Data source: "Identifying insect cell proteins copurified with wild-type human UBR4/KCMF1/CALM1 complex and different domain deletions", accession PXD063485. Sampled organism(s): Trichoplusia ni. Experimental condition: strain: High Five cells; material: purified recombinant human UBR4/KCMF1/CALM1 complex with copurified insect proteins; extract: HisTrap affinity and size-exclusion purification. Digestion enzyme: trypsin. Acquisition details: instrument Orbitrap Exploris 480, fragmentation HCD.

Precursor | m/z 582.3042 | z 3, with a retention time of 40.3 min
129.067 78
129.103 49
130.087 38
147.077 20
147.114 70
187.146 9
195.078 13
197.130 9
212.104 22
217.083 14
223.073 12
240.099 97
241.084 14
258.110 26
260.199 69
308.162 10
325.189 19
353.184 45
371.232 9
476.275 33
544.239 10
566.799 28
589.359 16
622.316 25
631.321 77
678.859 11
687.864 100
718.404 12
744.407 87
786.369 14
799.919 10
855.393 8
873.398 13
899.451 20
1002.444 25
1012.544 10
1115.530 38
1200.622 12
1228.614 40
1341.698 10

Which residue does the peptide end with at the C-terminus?
The residue is lysine (K).

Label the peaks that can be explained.
147.114 y1, 260.199 y2, 476.275 y4, 589.359 y5, 718.404 y6, 566.799 y9++, 631.321 y10++, 687.864 y11++, 744.407 y12++, 258.110 b2, 129.103 y1-H2O, 130.087 y1-NH3, 371.232 y3-H2O, 622.316 y10-H2O++, 678.859 y11-H2O++, 799.919 y13-NH3++, 240.099 b2-H2O, 241.084 b2-NH3, 353.184 b3-H2O, 217.083 SE internal, 544.239 EREE internal

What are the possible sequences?
EQLLEREEEISELK
Chance of being right: 99%
Also possible: n/a

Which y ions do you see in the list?
y1, y2, y4, y5, y6, y9, y10, y11 and y12.

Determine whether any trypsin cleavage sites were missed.
Missed cleavages: 1; C-terminal to R6.

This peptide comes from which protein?
Liprin-alpha-1 isoform X1 (LOC113500255, A0A7E5W8E7), residues 97 to 110.

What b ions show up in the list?
b2.